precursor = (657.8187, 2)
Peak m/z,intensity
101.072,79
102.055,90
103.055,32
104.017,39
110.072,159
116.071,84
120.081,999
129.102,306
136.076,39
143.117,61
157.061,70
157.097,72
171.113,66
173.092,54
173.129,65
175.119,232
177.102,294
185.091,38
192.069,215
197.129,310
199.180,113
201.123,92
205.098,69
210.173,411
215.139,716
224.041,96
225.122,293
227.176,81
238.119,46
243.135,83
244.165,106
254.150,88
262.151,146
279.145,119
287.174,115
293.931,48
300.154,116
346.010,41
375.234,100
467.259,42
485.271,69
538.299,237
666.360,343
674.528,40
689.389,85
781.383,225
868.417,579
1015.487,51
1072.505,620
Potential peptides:
* ELGFSDQYISR (confident)
Molecular formula: C58H87N15O20 | Monoisotopic mass: 1313.6252 Da | Error: -1.8 ppm | Explained intensity: 66% | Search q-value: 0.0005 | Protein: Carbamoyl phosphate synthase pyrimidine-specific large chain (pyrAB, P25994) | Stretches of unproven order: E1-L2
Peaks accounted for: y1 175.119, y2 262.151, y3 375.234, y4 538.299, y5 666.360, y6 781.383, y7 868.417, y8 1015.487, y9 1072.505, b2 243.135, b3 300.154, b2-18 225.122, a1 102.055, a2 215.139, internal LG-28 143.117, internal LG 171.113, internal IS-28 173.129, internal GF-28 177.102, internal IS 201.123, internal GF 205.098, imm Q 101.072, imm F 120.081, imm Y 136.076

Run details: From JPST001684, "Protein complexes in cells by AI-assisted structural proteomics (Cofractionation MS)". The sample derives from Bacillus subtilis subsp. subtilis str. 168. Conditions of this sample: strain: 168. Digestion protease: trypsin. Measurements were performed with Q Exactive as the instrument.